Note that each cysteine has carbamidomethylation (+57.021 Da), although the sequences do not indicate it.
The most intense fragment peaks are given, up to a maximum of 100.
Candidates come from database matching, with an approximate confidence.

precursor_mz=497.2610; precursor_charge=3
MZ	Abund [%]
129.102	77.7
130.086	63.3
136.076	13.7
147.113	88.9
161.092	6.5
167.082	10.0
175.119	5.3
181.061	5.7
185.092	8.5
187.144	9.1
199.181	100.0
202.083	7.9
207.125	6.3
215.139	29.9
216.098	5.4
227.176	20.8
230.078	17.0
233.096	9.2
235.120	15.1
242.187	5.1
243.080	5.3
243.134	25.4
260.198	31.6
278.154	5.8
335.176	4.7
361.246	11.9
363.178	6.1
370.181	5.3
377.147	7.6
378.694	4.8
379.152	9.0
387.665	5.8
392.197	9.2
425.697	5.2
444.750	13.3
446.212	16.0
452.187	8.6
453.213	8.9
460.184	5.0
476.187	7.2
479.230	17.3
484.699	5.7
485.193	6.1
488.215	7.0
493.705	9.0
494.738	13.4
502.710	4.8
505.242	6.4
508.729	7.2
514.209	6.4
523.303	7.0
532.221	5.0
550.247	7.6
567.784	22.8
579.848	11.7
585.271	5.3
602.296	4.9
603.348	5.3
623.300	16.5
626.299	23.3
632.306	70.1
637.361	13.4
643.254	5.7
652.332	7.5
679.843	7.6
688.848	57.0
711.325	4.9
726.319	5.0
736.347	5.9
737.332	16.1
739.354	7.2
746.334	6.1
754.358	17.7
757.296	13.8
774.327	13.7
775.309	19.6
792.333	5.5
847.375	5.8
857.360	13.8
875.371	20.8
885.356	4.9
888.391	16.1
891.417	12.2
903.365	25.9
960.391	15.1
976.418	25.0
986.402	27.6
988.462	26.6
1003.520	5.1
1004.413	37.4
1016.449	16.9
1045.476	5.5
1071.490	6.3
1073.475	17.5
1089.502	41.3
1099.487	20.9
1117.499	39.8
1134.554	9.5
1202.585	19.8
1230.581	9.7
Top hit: ILEMDRENQTIK
Estimated confidence: firm, 99%
Molecular formula: C62H108N18O22S | Theoretical neutral mass: 1488.7606 Da | Precursor mass error: +0.4 ppm | Bond coverage: 9 of 11 | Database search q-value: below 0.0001 | Neutral mass: 1488.761 Da
Annotated peaks:
mz,ion
129.102,y1-H2O
130.086,y1-NH3
147.113,y1
199.181,a2
227.176,b2
242.187,y2-H2O
260.198,y2
361.246,y3
444.750,y7^2
532.221,internal EMDR
567.784,y9^2
603.348,y5
623.300,y10-H2O^2
632.306,y10^2
679.843,y11-H2O^2
688.848,y11^2
1003.520,y8
1134.554,y9
1202.585,a10
1230.581,b10
Apparently also in the isolation window: KNDFPHQFSGGMK, 3+, precursor 498.24. Ions: y2 278.154, y3 335.176, y4 392.197, y5 479.230, b4 505.242, b5 602.296, y6 626.299, b6 739.354, y7 754.358, y8 891.417

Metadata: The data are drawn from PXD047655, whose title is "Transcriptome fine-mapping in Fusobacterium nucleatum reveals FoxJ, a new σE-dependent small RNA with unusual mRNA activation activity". In terms of species, the sample is from Fusobacterium nucleatum subsp. nucleatum ATCC 23726. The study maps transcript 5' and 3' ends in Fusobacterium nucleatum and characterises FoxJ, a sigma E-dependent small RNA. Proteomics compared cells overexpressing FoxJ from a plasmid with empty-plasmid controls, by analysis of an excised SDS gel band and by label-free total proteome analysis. Sample conditions: strain: ATCC 23726; material: cells; genome: NZ_CP028109.1. The protease here was trypsin. Recorded with HCD fragmentation (instrument: Orbitrap Fusion).